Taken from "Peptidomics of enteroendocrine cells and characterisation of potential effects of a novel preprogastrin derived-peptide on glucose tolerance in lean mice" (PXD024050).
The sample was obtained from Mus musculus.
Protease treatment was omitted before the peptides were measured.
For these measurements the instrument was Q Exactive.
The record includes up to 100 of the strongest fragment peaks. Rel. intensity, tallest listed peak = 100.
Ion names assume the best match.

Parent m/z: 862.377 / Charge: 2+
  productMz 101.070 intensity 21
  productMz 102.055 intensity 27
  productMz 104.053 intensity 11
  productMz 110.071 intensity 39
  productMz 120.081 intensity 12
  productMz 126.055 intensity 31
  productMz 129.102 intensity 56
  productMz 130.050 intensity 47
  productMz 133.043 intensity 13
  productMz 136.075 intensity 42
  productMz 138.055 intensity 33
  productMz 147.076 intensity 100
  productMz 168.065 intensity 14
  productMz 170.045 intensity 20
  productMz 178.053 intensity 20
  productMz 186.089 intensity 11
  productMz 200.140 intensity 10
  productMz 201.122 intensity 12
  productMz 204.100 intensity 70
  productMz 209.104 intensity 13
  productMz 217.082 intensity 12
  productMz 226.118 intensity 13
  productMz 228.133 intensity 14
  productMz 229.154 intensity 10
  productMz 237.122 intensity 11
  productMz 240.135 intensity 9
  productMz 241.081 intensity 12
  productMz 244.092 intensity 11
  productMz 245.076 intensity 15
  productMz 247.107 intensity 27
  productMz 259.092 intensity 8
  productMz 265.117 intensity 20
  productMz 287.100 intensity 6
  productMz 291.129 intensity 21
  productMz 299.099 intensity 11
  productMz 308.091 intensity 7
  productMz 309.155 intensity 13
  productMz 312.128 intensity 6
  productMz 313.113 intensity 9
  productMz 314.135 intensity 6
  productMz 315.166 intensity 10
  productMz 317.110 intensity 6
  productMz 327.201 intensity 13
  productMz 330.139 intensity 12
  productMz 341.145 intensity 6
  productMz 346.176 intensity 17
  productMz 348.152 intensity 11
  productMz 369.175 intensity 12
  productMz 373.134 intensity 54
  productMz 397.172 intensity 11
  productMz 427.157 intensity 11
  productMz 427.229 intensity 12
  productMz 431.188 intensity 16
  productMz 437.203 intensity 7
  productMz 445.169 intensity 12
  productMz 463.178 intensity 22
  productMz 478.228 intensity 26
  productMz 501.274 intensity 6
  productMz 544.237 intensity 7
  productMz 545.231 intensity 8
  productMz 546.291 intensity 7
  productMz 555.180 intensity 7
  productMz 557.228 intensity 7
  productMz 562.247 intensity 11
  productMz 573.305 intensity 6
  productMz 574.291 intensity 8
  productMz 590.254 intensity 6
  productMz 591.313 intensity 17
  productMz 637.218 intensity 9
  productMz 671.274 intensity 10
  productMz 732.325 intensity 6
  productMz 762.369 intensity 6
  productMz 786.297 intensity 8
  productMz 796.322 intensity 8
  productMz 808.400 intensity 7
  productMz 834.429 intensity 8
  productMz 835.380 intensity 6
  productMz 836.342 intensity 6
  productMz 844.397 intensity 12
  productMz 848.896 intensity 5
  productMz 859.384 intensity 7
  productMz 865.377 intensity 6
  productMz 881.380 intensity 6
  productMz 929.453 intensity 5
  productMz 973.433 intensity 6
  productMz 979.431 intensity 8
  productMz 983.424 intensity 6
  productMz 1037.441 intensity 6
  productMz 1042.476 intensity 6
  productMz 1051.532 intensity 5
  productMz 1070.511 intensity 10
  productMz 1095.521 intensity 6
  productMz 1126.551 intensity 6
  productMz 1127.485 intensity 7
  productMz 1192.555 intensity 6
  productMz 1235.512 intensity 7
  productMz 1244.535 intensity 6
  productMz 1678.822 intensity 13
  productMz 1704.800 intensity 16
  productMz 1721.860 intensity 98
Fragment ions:
  101.070 immonium Q
  130.050 y1-NH3
  136.075 immonium Y
  147.076 y1
  204.100 y2
  237.122 a2
  247.107 b2-H2O
  265.117 b2
  287.100 GND internal
  291.129 y3
  315.166 TVN internal
  317.110 DGSG internal
  327.201 VNI internal
  330.139 y4-H2O
  346.176 b3-H2O
  348.152 y4
  445.169 y5-H2O
  463.178 y5
  478.228 b4
  544.237 y6-H2O
  562.247 y6
  573.305 b5-H2O
  574.291 b5-NH3
  591.313 b5
  762.369 b7
  859.384 b8-NH3
  973.433 b9-H2O
  1244.535 b12-NH3
Ranking:
  YTVNINGNDGNVDGSGQ (99%)
Mods: none | Elemental formula: C69H106N22O30 | Calculated monoisotopic mass: 1722.7445 Da | Bonds covered: 10 of 16 | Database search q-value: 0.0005 | Species: Mus musculus | Order not fixed by the main ion series: Y1-T2, V3-N4, N6-G7, N8-N11